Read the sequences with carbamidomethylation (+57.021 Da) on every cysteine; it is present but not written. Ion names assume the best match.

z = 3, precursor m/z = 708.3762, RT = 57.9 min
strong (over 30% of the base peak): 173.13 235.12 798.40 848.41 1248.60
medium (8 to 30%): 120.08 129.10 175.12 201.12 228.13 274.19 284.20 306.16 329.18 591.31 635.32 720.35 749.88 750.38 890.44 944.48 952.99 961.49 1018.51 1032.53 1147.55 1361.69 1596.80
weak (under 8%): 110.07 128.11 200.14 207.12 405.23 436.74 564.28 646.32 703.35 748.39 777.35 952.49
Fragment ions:
m/z 175.12: y1
m/z 306.16: y2
m/z 405.23: y3
m/z 591.31: y4
m/z 720.35: y5
m/z 848.41: y6
m/z 961.49: y7
m/z 1032.53: y8
m/z 1147.55: y9
m/z 1248.60: y10
m/z 1361.69: y11
m/z 749.88: y12++
m/z 798.40: y13++
m/z 201.12: b2
m/z 329.18: b3
m/z 952.49: y16-H2O++
m/z 952.99: y16-NH3++
m/z 173.13: a2
m/z 200.14: int. VQ-CO
m/z 207.12: int. PH-CO
m/z 228.13: int. VQ
m/z 235.12: int. PH
m/z 564.28: int. PHITD
m/z 635.32: int. PHITDA
m/z 110.07: Imm-H
m/z 750.38: y12++ 13C
Shortlist:
  TVQVVPHITDAIQEWVMR picked at isotope +1 (fairly high)
Modifications: none | Intensity explained: 80% | Observed mass: 2122.107 Da (M+1 peak) | Residues the ladder does not order: T1-V2

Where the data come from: The sample analysed here came from Homo sapiens. Digested with trypsin. Method used for fragmentation: HCD.